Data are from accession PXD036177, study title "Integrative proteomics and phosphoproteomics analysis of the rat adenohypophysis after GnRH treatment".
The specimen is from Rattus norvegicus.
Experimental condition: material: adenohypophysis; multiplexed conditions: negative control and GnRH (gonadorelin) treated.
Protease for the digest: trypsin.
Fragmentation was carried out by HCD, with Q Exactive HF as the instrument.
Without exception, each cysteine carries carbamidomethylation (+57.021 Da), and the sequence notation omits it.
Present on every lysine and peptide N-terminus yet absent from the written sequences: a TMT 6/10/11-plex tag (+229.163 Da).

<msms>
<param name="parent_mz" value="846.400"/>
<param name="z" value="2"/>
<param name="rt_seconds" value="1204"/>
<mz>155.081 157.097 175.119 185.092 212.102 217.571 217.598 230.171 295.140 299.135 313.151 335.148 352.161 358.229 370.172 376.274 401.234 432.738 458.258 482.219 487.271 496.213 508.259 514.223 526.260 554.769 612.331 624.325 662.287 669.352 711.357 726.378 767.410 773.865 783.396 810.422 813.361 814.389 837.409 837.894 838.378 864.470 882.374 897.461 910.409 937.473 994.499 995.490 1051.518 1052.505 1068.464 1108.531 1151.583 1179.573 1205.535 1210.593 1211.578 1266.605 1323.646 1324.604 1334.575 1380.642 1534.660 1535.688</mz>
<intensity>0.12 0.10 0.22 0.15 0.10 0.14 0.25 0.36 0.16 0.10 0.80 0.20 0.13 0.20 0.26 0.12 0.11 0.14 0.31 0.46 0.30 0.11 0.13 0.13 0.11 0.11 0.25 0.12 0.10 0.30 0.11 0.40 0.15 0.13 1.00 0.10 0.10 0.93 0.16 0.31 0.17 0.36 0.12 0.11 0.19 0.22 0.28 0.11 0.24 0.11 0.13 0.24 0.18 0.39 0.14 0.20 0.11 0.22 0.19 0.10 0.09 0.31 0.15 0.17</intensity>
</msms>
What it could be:
1. QEHSVSPTDFCR (90%)
Elemental formula: C68[13C]4H111N20[15N]O24S
Monoisotopic mass: 1690.7936 Da
Cleavages seen: 10 of 11
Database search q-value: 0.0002
Protein: Mitochondrial Rho GTPase (Rhot1, A1L1L6)
Location: 549-560
Protein's organism: Rattus norvegicus
Observed mass: 1690.785 Da
Residues the ladder does not order: T8-D9
Annotated peaks: y1 at 175.119 | whole tag at 230.171 | y2 at 335.148 | b1 at 358.229 | y3 at 482.219 | b2 at 487.271 | b3 at 624.325 | b4 at 711.357 | b5 at 810.422 | p-H2O++ at 837.409 | p-NH3++ at 837.894 | y7 at 882.374 | b6 at 897.461 | b7 at 994.499 | y9 at 1068.464 | y10 at 1205.535 | b9 at 1210.593 | y11 at 1334.575